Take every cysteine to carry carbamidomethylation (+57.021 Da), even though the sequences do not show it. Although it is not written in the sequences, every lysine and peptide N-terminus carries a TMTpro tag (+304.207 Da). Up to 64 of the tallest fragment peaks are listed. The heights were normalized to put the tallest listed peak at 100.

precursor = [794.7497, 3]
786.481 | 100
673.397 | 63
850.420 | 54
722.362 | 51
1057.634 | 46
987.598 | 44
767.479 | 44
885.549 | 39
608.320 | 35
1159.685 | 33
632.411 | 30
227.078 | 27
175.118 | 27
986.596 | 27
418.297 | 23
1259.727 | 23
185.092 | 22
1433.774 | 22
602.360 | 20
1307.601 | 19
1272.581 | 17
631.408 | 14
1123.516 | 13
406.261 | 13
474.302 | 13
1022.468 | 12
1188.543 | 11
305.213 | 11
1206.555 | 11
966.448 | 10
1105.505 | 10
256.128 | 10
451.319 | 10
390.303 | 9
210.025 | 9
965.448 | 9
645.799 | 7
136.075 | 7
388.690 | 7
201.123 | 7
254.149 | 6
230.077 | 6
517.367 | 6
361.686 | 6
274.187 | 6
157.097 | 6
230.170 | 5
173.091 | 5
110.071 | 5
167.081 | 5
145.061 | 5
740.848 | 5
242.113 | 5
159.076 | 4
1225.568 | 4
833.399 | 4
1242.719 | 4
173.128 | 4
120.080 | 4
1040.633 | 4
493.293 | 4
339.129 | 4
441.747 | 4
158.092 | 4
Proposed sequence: TSDNAGDGTTTATVLAQSIVR, probability 0.99
Molecular formula: C92[13C]7H169N27[15N]2O38
Calculated monoisotopic mass: 2381.2359 Da
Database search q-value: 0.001
Precursor neutral mass: 2381.227 Da
Peaks accounted for: 175.12 = y1 | 274.19 = y2 | 474.30 = y4 | 602.36 = y5 | 673.40 = y6 | 786.48 = y7 | 885.55 = y8 | 986.60 = y9 | 1057.63 = y10 | 1259.73 = y12 | 406.26 = b1 | 493.29 = b2 | 608.32 = b3 | 722.36 = b4 | 850.42 = b6 | 965.45 = b7 | 1022.47 = b8 | 1123.52 = b9 | 158.09 = y1-NH3 | 833.40 = b6-NH3 | 1105.51 = b9-H2O | 1206.56 = b10-H2O | 1307.60 = b11-H2O | 159.08 = internal-GT | 173.09 = internal-TA | 173.13 = internal-TV-CO | 201.12 = internal-TV | 230.08 = internal-DN | 305.21 = intact tag | 966.45 = b7 13C

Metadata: The digesting enzyme was trypsin. What were the spectra measured on? Orbitrap Exploris 480. Note that fragments of known charge are reported as if singly charged.